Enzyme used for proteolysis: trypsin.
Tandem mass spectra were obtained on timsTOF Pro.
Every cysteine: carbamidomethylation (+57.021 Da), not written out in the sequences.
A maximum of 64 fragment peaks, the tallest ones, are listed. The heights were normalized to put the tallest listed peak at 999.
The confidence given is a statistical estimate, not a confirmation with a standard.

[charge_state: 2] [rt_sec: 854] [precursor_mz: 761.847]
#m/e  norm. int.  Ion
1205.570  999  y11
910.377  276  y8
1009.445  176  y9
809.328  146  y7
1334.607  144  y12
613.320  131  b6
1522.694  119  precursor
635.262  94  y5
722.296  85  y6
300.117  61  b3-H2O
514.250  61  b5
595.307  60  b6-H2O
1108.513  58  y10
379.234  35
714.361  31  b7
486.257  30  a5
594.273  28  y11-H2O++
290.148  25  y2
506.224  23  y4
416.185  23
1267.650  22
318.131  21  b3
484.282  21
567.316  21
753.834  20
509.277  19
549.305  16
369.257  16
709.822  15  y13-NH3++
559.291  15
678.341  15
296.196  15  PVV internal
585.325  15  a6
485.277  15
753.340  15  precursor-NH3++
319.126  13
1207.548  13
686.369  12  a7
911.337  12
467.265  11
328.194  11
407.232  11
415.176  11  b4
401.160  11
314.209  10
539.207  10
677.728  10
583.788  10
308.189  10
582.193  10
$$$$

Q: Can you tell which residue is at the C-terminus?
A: The residue is arginine (R).

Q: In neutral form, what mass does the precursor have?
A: 1521.679 Da, obtained as 2 × (m/z − 1.00728).

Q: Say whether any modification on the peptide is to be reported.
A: No, there is none to report.

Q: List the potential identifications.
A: STEPVVTSSESEDR (99%)

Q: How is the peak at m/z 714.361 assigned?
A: The ion at m/z 714.361 is b7, corresponding to the first 7 residues (STEPVVT), charge 1+.

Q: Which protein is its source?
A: Ribonuclease E (rne, Q57DJ7), residues 895 to 908.

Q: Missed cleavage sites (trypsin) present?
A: Missed cleavages: none.

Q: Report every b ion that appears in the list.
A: b3, b4, b5, b6 and b7.